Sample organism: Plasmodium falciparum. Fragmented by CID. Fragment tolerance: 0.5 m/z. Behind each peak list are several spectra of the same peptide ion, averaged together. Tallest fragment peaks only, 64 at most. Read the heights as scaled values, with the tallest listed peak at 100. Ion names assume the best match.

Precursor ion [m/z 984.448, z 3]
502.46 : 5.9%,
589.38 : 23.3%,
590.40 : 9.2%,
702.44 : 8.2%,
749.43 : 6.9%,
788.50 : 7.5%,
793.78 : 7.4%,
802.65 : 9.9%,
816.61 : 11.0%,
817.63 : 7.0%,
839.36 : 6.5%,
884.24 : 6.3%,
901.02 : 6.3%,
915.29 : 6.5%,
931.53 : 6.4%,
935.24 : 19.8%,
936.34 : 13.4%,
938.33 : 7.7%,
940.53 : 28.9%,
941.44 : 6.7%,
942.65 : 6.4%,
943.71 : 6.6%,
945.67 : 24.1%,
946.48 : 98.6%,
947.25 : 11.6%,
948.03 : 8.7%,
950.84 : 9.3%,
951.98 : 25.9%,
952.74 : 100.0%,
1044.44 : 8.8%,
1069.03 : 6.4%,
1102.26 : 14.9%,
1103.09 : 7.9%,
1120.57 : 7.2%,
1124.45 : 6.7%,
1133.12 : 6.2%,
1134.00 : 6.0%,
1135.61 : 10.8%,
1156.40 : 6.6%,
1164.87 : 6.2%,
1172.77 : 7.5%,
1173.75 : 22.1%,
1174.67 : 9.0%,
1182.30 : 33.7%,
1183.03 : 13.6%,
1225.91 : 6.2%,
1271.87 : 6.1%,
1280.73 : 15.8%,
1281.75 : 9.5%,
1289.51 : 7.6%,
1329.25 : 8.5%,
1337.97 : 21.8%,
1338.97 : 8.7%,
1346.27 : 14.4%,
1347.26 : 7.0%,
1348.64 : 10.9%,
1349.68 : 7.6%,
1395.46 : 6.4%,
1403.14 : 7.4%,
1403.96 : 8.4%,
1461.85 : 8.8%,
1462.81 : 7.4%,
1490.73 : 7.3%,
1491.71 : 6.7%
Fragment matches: 502.46 [y4], 589.38 [y5], 590.40 [y5 iso1], 702.44 [y6], 749.43 [b6], 788.50 [b13++], 802.65 [y13++], 816.61 [y7], 817.63 [y7 iso1], 945.67 [y8], 946.48 [y23+++], 1102.26 [y18++], 1135.61 [b9], 1182.30 [b19++], 1280.73 [y21++ or b21-H2O++], 1337.97 [y22++], 1346.27 [b22++], 1348.64 [b11], 1349.68 [b11 iso1], 1403.14 [b23++], 1461.85 [b12], 1462.81 [b12 iso1], 1490.73 [y12], 1491.71 [y12 iso1]
Interpretation: NYNEEVKEENVLNTSY[Phospho]ENISQLNK (0.60); NYNEEVKEENVLNTS[Phospho]YENISQLNK (0.25); NYNEEVKEENVLNT[Phospho]SYENISQLNK (0.10)
Too few site-determining ions to place the modification firmly.